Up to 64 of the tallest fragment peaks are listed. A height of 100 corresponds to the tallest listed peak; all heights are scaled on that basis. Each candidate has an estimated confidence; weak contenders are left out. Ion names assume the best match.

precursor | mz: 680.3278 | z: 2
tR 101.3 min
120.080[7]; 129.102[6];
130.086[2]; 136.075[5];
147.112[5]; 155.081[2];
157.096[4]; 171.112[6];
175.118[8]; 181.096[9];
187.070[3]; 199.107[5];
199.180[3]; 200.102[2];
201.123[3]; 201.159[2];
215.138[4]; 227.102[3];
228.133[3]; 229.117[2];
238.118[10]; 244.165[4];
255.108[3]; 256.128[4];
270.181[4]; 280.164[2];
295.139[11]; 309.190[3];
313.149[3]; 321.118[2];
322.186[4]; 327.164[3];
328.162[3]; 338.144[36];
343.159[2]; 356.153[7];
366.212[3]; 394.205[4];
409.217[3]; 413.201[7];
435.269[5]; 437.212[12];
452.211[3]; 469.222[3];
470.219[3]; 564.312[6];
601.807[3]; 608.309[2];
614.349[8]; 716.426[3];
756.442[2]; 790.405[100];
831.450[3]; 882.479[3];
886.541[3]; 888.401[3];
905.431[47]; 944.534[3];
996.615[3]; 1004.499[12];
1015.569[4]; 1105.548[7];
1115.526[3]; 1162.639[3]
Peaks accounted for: y_6 = 790.405; y_7 = 905.431; b_4-H2O = 338.144; b_5-H2O = 437.212; y_8 = 1004.499; internal GPT-H2O = 238.118; internal PT-H2O = 181.096; y_1 = 175.118; b_4 = 356.153; internal PTVD = 413.201; immonium F = 120.080; y_9 = 1105.548; internal PT-CO = 171.112; y_4 = 564.312; internal PT = 199.107; y_3 = 435.269; y_2 = 322.186; internal GPT = 256.128; y_10^2 = 601.807; b_3 = 255.108; internal TV = 201.123; a_4 = 328.162; y_7-NH3 = 888.401; internal PE = 227.102; internal GP = 155.081
Assignment: [+43.0058]-GGPTVDPEELFR, confident, 99%
Modified residues: carbamylation on the N-terminus | Formula: C59H90N16O21 | Precursor mass error: -4.1 ppm | Intensity explained: 70% | Cleavages seen: 9 of 11 | Precursor neutral mass: 1358.641 Da

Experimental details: Sample from Homo sapiens. Experimental condition: run type: fraction series; strain: HEK293; material: cells; dose: 1 mg peptide; fraction: 01. Protease used: trypsin. Precursors were fragmented using HCD.